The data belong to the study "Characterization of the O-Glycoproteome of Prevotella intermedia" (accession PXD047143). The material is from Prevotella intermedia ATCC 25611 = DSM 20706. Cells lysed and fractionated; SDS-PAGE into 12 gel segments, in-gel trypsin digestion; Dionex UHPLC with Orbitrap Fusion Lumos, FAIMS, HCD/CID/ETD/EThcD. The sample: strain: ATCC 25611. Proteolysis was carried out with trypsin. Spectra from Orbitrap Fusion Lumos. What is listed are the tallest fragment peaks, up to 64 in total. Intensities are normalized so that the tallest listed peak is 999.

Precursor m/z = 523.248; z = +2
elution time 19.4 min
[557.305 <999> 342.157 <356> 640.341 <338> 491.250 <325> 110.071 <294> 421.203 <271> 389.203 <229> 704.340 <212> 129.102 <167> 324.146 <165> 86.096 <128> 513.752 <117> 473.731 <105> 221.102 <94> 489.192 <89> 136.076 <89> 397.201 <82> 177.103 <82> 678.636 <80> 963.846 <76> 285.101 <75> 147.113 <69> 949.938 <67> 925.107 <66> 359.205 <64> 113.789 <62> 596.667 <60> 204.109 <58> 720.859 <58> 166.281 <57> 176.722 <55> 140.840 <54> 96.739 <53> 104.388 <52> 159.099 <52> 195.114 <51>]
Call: GFHM[+15.9949]PTPSR
Posterior probability: 0.99
PTMs: oxidation on M4 | Formula: C45H68N14O13S | Bond coverage: 4 of 8 | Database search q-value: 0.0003 | Precursor neutral mass: 1044.481 Da
Annotated peaks:
- 359.205: y3
- 557.305: y5
- 704.340: y6
- 421.203: y7++
- 342.157: b3
- 489.192: b4
- 640.341: y6-CH4SO
- 389.203: y7-CH4SO++
- 324.146: b3-H2O
- 177.103: a2
- 491.250: prec-CH4SO++
- 285.101: internal HM[+15.9949]
- 110.071: immonium H